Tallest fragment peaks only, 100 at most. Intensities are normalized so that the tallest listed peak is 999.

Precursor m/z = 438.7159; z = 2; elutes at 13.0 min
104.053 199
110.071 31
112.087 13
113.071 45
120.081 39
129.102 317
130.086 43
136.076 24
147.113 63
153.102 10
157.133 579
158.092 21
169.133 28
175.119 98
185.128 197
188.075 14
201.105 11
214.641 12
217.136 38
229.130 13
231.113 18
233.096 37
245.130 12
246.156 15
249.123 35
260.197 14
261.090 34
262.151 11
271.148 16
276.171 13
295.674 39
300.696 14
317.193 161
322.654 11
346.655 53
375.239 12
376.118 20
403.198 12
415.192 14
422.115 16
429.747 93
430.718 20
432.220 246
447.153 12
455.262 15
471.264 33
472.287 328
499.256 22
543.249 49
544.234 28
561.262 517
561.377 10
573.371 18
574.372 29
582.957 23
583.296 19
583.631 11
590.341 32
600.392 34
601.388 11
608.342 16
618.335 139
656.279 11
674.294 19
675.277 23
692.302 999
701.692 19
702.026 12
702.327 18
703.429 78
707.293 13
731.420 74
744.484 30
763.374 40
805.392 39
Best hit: ALMEDAAR
Assignment confidence: 0.99
PTMs: none; Backbone bonds with an ion: 7 of 7; Protein: 4-diphosphocytidyl-2-C-methyl-D-erythritol kinase (ispE, B2URD5); Location: 256-263; Measured neutral mass: 875.417 Da
Peak identities: immonium M at 104.053 | immonium R-NH3 at 112.087 | a2 at 157.133 | y1-NH3 at 158.092 | y1 at 175.119 | b2 at 185.128 | int(LM-CO) at 217.136 | y2-NH3 at 229.130 | int(ME-CO) at 233.096 | int(LM) at 245.130 | y2 at 246.156 | int(ME) at 261.090 | y3 at 317.193 | y6²⁺ at 346.655 | int(MED) at 376.118 | y7²⁺ at 403.198 | y4-NH3 at 415.192 | y4 at 432.220 | int(MEDA) at 447.153 | y5-H2O at 543.249 | y5-NH3 at 544.234 | y5 at 561.262 | y6-H2O at 674.294 | y6-NH3 at 675.277 | y6 at 692.302 | y7 at 805.392

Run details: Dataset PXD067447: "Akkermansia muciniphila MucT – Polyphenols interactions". Organism(s): Akkermansia muciniphila ATCC BAA-835. The sample: strain: MucT (ATCC BAA-835); material: cells; medium: basal medium; treatment: vehicle control; time: 12 h. The proteins were cleaved with trypsin. Peptides were fragmented with HCD and the spectra were recorded on Orbitrap Exploris 480.